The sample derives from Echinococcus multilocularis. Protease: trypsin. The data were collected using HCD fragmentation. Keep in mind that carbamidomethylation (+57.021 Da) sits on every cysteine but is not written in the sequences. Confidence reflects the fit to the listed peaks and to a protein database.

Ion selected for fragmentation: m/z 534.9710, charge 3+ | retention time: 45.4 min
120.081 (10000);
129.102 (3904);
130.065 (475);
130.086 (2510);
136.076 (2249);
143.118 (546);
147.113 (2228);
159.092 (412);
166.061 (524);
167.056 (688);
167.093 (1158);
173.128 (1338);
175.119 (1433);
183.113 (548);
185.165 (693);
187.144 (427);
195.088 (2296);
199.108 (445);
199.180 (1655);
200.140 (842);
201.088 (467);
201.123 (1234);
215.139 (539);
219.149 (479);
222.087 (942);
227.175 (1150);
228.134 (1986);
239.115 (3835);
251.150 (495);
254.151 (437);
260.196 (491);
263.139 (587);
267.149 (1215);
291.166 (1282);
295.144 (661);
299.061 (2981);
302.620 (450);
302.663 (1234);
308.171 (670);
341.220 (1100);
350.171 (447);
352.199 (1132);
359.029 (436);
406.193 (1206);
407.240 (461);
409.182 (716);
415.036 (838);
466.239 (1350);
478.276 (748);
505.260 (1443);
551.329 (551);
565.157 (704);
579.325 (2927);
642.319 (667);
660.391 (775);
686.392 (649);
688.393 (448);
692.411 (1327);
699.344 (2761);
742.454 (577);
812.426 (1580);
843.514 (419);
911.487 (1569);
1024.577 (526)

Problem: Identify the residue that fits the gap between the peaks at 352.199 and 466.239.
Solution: Measured gap 114.040 versus residue mass 114.043: a match to asparagine (N).

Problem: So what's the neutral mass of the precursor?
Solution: (m/z − 1.00728) × 3 = 1601.891 Da.

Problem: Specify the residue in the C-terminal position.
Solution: That is lysine (K).

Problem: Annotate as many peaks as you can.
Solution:
m/z 147.113: y1
m/z 291.166: y3
m/z 406.193: y4
m/z 505.260: y5
m/z 642.319: y6
m/z 699.344: y7
m/z 350.171: y7++
m/z 812.426: y8
m/z 911.487: y9
m/z 1024.577: y10
m/z 239.115: b2
m/z 352.199: b3
m/z 466.239: b4
m/z 579.325: b5
m/z 692.411: b6
m/z 129.102: y1-H2O
m/z 130.086: y1-NH3
m/z 195.088: y4-NH3++
m/z 551.329: a5
m/z 308.171: int(IGH)
m/z 341.220: int(INL)
m/z 407.240: int(VIGH)
m/z 409.182: int(GHVD)
m/z 478.276: int(HINL)

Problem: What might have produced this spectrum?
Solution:
1) THINLIVIGHVDSGK	very strong, 99%

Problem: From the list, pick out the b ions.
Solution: b2, b3, b4, b5 and b6.

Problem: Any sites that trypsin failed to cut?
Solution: No, none.

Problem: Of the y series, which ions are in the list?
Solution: y1, y3, y4, y5, y6, y7, y8, y9 and y10.